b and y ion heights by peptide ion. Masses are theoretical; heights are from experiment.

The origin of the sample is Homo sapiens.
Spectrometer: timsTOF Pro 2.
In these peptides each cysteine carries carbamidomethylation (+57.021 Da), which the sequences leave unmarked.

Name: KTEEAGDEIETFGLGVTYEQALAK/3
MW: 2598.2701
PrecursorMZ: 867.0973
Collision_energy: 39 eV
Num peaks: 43
330.190 242 y6^2
331.234 219 y3
359.193 254 b3
402.271 285 y4
488.235 328 b4
511.779 425 y9^2
530.330 98 y5
551.749 367 b10^2
559.272 176 b5
596.832 195 y11^2
602.272 523 b11^2
616.294 215 b6
625.343 328 y12^2
659.372 312 y6
675.807 222 b12^2
698.877 219 y13^2
704.317 999 b13^2
731.321 261 b7
749.401 316 y14^2
760.859 195 b14^2
789.370 441 b15^2
813.922 148 y15^2
822.436 699 y7
838.904 258 b16^2
860.363 507 b8
870.464 152 y16^2
889.428 554 b17^2
923.483 679 y8
973.447 160 b9
1022.552 254 y9
1035.481 258 b19^2
1079.573 648 y10
1099.510 183 b20^2
1102.490 488 b10
1135.029 90 b21^2
1191.571 195 b22^2
1192.657 234 y11
1203.538 199 b11
1249.679 113 y12
1350.606 86 b12
1396.747 109 y13
1407.627 191 b13
1520.712 152 b14

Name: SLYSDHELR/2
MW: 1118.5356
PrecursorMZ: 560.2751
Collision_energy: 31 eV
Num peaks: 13
288.203 150 y2
364.187 125 b3
417.246 230 y3
451.219 164 b4
554.305 611 y4
566.246 112 b5
669.331 89 y5
703.305 50 b6
756.363 999 y6
832.347 25 b7
919.427 390 y7
945.431 48 b8
1032.511 125 y8

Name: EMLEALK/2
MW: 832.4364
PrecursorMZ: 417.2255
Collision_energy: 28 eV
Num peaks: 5
331.234 197 y3
374.174 209 b3
460.277 253 y4
573.361 999 y5
704.401 175 y6

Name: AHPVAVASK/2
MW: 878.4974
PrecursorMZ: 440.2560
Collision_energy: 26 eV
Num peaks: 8
209.103 160 b2
305.182 119 y3
404.250 199 y4
475.287 106 y5
575.330 257 b6
646.367 45 b7
671.409 999 y7
733.399 82 b8

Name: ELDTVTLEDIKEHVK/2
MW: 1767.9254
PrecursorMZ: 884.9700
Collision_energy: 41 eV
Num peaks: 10
459.209 701 b4
512.283 686 y4
558.277 164 b5
640.378 731 y5
659.325 462 b6
753.462 656 y6
868.489 537 y7
997.531 313 y8
1110.615 358 y9
1211.663 999 y10

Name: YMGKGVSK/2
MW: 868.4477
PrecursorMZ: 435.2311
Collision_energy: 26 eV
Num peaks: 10
234.145 324 y2
295.111 269 b2
390.235 592 y4
480.228 146 b4
518.330 438 y5
537.249 83 b5
575.351 999 y6
636.317 308 b6
706.392 818 y7
723.349 154 b7

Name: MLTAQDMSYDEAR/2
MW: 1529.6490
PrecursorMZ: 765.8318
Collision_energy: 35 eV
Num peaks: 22
245.132 191 b2
246.156 133 y2
346.180 288 b3
375.199 91 y3
417.217 153 b4
490.226 135 y4
545.275 191 b5
653.289 448 y5
660.302 174 b6
740.321 999 y6
791.343 89 b7
871.361 634 y7
878.375 81 b8
986.388 906 y8
1041.438 102 b9
1114.447 838 y9
1156.465 110 b10
1185.484 487 y10
1285.508 41 b11
1286.532 197 y11
1356.545 87 b12
1399.616 46 y12